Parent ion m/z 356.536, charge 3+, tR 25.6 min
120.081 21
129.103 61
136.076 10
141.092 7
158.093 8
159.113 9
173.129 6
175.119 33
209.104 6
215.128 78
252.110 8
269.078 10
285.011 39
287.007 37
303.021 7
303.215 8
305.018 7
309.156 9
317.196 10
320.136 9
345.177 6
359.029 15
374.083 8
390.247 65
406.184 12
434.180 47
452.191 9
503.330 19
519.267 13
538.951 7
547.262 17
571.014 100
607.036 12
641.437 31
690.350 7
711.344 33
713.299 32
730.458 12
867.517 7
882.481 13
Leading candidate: EAHNILSKR (confidence 99%)
Elemental formula: C45H78N16O14
Calculated mass: 1066.5883 Da
Share of listed intensity explained: 28%
Cleavages seen: 7 of 8
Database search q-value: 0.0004
Precursor neutral mass: 1066.586 Da
What each peak is:
120.081 21 ?
129.103 61 ?
136.076 10 ?
141.092 7 ?
158.093 8 y1-NH3
159.113 9 ?
173.129 6 ?
175.119 33 y1
209.104 6 ?
215.128 78 ?
252.110 8 ?
269.078 10 ?
285.011 39 ?
287.007 37 ?
303.021 7 ?
303.215 8 y2
305.018 7 ?
309.156 9 ?
317.196 10 ?
320.136 9 b3-H2O
345.177 6 ?
359.029 15 ?
374.083 8 ?
390.247 65 y3
406.184 12 ?
434.180 47 b4-H2O
452.191 9 b4
503.330 19 y4
519.267 13 ?
538.951 7 ?
547.262 17 b5-H2O
571.014 100 ?
607.036 12 ?
641.437 31 ?
690.350 7 ?
711.344 33 ?
713.299 32 ?
730.458 12 y6
867.517 7 y7
882.481 13 ?

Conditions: Sample organism: Homo sapiens. Sample details: material: lung tumor tissue; clinical group: non-small cell lung carcinoma; extract: MHC class I immunoprecipitation (W6/32), eluted peptides. Enzyme: none (no digestion step). Which instrument? orbitrap.